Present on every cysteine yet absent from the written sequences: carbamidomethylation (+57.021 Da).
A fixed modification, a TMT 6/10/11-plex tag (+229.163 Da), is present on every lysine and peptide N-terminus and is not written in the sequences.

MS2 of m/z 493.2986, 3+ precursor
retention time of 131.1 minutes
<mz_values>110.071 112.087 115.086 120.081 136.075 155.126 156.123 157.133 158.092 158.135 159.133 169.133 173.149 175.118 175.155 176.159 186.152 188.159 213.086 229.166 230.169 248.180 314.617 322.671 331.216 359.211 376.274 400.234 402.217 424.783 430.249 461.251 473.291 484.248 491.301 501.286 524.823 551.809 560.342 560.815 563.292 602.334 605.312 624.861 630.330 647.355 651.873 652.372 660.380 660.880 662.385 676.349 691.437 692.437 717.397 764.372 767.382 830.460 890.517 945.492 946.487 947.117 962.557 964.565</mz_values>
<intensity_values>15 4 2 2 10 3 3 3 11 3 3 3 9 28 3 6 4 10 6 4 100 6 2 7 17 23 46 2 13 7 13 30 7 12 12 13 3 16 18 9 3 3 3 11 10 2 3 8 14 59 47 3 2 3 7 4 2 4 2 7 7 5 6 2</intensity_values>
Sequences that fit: {"EAAEKDK": "99%"}
Modifications: only the fixed ones | Formula: C56[13C]12H115N12[15N]3O20 | Monoisotopic mass: 1476.8756 Da | Error: -1.1 ppm | Explained intensity: 41% | Bond coverage: 6 of 6 | Neutral mass: 1476.874 Da | Order not fixed by the main ion series: none
Marked peaks: 230.17 [cleaved tag]; 331.22 [a1]; 359.21 [b1]; 376.27 [y1]; 424.78 [y3 2+]; 430.25 [b2]; 473.29 [a3]; 491.30 [y2]; 501.29 [b3]; 524.82 [y5 2+]; 551.81 [b6 2+]; 560.34 [y6 2+]; 602.33 [a4]; 630.33 [b4]

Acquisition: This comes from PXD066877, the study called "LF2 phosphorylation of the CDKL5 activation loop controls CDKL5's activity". Sample from Chlamydomonas reinhardtii. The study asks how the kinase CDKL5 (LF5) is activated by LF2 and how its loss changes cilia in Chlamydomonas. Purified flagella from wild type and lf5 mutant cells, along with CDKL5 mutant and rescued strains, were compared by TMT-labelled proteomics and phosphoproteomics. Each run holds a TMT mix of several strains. Conditions of this sample: method: TMT 6-plex, Q Exactive Plus. For digestion, trypsin was used. The experiment used HCD for fragmentation.